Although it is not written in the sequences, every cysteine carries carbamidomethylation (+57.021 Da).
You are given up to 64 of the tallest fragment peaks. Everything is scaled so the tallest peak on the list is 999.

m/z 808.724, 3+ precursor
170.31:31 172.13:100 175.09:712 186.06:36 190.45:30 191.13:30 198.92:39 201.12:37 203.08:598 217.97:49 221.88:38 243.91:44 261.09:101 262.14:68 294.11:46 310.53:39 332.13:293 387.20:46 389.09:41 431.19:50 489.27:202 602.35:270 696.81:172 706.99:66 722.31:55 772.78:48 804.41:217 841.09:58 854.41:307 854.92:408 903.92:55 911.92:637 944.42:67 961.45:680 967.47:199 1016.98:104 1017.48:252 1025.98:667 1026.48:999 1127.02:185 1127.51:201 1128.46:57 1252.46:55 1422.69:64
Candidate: [Carbamyl]-KAMEVDERPTEQYSDIGGLDK (high)
Modifications: carbamylation on the N-terminus
Formula: C101H162N28O39S
Theoretical neutral mass: 2423.1275 Da
Explained intensity: 82%
Protein match: 26S proteasome regulatory subunit 6A (PSMC3, P17980)
Protein positions: 173-193
Protein's organism: Homo sapiens
Stretches of unproven order: A2-M3, E7-Q12, S14-D15, G17-L19, D20-K21
Annotated peaks: 262.14 -> y2; 489.27 -> y5; 602.35 -> y6; 804.41 -> y8; 967.47 -> y9; 854.41 -> y15 2+; 911.92 -> y16 2+; 961.45 -> y17 2+; 1025.98 -> y18 2+; 1127.02 -> y20 2+; 1016.98 -> y18-H2O 2+; 1017.48 -> y18-NH3 2+; 175.09 -> AM-CO internal; 203.08 -> AM internal; 261.09 -> ME internal; 332.13 -> AME internal; 431.19 -> AMEV internal; 854.92 -> y15 2+ M+1; 1026.48 -> y18 2+ M+1

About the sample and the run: Sample species: Homo sapiens. Recorded for this sample: strain: OVCAR5; material: exosomes from cell culture; health: epithelial ovarian cancer; method: Q Exactive LC-MS/MS. Note that fragmentation was by HCD.